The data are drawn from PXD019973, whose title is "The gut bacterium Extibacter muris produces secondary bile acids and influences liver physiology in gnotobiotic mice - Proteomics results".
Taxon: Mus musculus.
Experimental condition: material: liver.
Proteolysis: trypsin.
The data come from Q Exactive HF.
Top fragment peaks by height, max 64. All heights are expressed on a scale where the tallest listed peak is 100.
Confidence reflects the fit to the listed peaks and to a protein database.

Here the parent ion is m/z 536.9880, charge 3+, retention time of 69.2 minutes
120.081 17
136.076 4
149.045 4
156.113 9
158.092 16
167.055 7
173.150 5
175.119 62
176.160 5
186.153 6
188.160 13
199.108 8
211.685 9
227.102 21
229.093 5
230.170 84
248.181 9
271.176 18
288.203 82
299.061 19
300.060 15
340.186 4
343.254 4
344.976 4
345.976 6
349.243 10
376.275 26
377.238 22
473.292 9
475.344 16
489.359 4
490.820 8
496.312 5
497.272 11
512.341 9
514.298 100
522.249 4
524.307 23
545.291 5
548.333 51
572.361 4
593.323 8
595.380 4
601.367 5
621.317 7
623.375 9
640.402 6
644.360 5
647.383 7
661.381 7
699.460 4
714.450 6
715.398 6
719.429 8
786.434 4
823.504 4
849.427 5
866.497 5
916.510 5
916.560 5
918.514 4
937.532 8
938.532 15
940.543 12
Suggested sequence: (tmt)-FFVK(tmt)DPEIR, very strong
Precursor mass error: -1.2 ppm; Share of listed intensity explained: 65%; Backbone bonds with an ion: 7 of 8; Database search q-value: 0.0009; Source protein: Alanine--glyoxylate aminotransferase (Agxt, O35423); Location: 331-339; Species: Mus musculus; Precursor neutral mass: 1607.942 Da; Stretches of unproven order: P6-E7
Identified fragments: 175.119 y1+, 288.203 y2+, 514.298 y4+, 377.238 b1+, 524.307 b2+, 623.375 b3+, 490.820 b4++, 548.333 b5++, 661.381 b7++, 158.092 y1-NH3+, 271.176 y2-NH3+, 497.272 y4-NH3+, 349.243 a1+, 496.312 a2+, 595.380 a3+, 199.108 internal-PE-CO, 227.102 internal-PE, 340.186 internal-PEI, 473.292 internal-K(tmt)D, 572.361 internal-VK(tmt)D, 719.429 internal-FVK(tmt)D, 120.081 imm F, 230.170 intact tag